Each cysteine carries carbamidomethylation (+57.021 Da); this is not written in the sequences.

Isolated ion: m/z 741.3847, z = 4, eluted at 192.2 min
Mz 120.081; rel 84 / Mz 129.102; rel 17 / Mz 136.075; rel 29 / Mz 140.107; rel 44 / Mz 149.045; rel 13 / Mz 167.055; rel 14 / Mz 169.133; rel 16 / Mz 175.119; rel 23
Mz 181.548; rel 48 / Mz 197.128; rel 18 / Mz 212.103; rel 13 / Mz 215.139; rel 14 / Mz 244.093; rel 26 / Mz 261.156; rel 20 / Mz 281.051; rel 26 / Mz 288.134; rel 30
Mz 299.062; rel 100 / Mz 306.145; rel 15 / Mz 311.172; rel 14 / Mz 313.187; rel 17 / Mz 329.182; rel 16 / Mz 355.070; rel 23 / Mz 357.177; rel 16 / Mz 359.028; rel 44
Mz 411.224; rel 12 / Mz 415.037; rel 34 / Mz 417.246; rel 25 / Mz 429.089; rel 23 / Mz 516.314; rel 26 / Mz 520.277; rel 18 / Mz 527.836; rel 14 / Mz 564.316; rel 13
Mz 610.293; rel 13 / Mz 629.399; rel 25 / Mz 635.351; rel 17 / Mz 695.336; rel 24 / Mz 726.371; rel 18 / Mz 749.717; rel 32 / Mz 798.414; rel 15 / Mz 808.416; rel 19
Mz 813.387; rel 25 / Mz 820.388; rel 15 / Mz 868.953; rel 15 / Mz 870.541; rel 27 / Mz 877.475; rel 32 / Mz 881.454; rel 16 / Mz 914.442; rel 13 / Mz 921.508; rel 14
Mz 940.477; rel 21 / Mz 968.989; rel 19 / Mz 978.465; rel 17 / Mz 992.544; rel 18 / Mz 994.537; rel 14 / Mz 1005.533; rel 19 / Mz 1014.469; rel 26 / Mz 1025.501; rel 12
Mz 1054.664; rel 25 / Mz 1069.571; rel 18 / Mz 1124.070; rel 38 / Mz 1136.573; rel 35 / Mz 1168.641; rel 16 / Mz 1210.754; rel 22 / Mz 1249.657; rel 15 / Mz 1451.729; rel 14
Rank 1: ASFITPVPGGVGPMTVAMLMQSTVESAKR (probable)
Bonds covered: 11 of 28
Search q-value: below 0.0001
Taxon: Homo sapiens
Neutral mass: 2961.510 Da
Labelled peaks: 120.081 [imm. F] | 175.119 [y1] | 212.103 [int. PGG] | 288.134 [b3-H2O] | 306.145 [b3] | 311.172 [int. VPGG] | 520.277 [b5] | 726.371 [y13 2+] | 749.717 [y22 3+] | 877.475 [y8] | 940.477 [y17 2+] | 968.989 [y18 2+] | 1005.533 [y9] | 1124.070 [y22 2+] | 1136.573 [y10] | 1249.657 [y11] | 1451.729 [y13]

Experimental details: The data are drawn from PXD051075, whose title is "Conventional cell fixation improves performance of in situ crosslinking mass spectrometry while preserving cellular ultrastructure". Organisms in this study: Escherichia coli and Homo sapiens. Sample details: strain: A549; material: cells; treatment: no fixation; dose: 1 mM labeling reagent; time: 30 min labeling; medium: Ham's F-12K with 10% FBS. The digesting enzyme was trypsin. Note that the data were acquired on Orbitrap Eclipse with HCD fragmentation.